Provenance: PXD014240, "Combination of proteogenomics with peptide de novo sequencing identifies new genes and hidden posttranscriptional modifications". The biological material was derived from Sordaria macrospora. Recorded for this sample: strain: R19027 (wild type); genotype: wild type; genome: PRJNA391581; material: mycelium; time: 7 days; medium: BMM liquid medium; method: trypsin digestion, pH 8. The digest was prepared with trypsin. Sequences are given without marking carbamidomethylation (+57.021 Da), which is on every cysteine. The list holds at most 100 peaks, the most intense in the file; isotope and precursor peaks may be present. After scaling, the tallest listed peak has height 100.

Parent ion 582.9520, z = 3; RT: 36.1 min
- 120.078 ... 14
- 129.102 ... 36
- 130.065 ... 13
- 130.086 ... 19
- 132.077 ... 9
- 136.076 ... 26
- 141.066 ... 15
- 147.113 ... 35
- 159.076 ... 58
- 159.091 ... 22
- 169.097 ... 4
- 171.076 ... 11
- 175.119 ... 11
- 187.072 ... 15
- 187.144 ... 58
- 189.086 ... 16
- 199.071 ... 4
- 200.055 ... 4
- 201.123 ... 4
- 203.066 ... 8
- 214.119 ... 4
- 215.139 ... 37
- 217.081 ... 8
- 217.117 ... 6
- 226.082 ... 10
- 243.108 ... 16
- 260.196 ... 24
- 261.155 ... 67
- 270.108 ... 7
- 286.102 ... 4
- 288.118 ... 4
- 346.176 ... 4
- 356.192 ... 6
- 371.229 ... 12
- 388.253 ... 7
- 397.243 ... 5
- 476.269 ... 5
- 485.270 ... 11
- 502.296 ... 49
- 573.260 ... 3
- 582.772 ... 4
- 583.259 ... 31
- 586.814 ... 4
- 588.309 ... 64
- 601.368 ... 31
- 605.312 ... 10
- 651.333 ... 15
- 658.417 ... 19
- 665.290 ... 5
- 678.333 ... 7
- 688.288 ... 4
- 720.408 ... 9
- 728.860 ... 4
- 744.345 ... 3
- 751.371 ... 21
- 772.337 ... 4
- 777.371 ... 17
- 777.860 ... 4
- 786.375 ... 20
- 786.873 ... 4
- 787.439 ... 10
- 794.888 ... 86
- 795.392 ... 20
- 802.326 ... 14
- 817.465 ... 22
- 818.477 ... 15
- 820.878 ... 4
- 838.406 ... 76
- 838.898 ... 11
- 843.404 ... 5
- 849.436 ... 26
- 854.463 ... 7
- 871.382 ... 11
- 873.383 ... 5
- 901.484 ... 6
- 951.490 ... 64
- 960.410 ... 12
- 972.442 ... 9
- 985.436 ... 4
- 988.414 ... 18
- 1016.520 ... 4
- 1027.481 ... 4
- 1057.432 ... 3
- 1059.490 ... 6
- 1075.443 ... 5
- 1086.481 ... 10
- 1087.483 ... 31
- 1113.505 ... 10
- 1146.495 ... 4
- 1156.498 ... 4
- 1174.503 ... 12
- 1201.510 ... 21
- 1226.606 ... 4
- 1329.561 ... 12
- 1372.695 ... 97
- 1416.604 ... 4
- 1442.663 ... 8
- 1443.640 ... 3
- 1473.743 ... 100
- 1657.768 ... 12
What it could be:
- ASN(deam)TAERDNWVNQLK | high, 95%
PTMs: deamidation on N3 | Error: +0.5 ppm | Share of listed intensity explained: 50% | Cleavages seen: 14 of 14 | Taxon: Sordaria macrospora | Observed mass: 1745.834 Da
Marked peaks: [(1473.743, "y12"), (1372.695, "y11"), (794.888, "y13²⁺"), (838.406, "y14²⁺"), (159.076, "b2"), (502.296, "y4"), (129.102, "y1-H2O"), (147.113, "y1"), (601.368, "y5"), (260.196, "y2"), (159.091, "W immonium"), (795.392, "y13²⁺ isotope"), (786.375, "y13-NH3²⁺"), (130.086, "y1-NH3"), (243.108, "int(NQ)"), (189.086, "int(N(deam)T-CO)"), (141.066, "b2-H2O"), (651.333, "y10²⁺"), (1657.768, "y14-H2O"), (371.229, "y3-NH3"), (960.410, "b9"), (485.270, "y4-NH3"), (787.439, "y6"), (203.066, "int(SN(deam))"), (217.081, "int(N(deam)T)"), (270.108, "int(N(deam)TA-H2O)"), (678.333, "y11-NH3²⁺"), (388.253, "y3"), (901.484, "y7"), (356.192, "int(NQL)"), (728.860, "y12-NH3²⁺"), (586.814, "y9²⁺"), (1016.520, "y8"), (214.119, "int(VN)"), (1146.495, "b10"), (288.118, "int(N(deam)TA)"), (786.873, "y13-NH3²⁺ isotope"), (199.071, "int(N(deam)T-H2O)")]